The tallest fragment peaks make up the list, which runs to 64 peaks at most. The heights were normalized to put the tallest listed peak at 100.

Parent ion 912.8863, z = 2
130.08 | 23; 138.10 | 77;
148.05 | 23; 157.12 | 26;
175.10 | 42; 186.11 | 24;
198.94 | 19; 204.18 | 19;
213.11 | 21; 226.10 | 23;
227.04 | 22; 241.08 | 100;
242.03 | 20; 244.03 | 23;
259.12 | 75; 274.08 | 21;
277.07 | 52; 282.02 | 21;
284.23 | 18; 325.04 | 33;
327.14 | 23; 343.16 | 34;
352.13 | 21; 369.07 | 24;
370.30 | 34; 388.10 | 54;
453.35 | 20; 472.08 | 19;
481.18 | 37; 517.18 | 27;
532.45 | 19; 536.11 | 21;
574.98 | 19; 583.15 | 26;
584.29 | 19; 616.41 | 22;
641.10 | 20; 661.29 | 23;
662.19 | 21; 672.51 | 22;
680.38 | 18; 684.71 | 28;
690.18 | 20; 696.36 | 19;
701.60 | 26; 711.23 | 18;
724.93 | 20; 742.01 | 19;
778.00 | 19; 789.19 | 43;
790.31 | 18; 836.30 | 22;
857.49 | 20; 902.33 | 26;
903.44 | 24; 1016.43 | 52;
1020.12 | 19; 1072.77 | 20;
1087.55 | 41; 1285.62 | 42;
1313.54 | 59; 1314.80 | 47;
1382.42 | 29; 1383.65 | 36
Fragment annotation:
y1-H2O+: 157.12
y1+: 175.10
b2-H2O+: 226.10
b2+: 244.03
y2+: 274.08
b3-H3PO4+: 327.14
y4+: 532.45
y5+: 661.29
b7-H3PO4+: 711.23
y6+: 789.19
y6+ isotope: 790.31
y7+: 902.33
y8+: 1016.43
y9+: 1087.55
Proposed peptide: ENT(ph)PSEANLQEEEVR - 0.60; alternatively ENTPS(ph)EANLQEEEVR - 0.35
Organism: Mus musculus | Observed mass: 1823.758 Da

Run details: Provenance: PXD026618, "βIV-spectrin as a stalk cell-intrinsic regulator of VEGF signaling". The sample material stems from Mus musculus. The instrument used was Orbitrap Fusion Lumos. Fragments were measured at unit resolution, so match them within 0.5 m/z.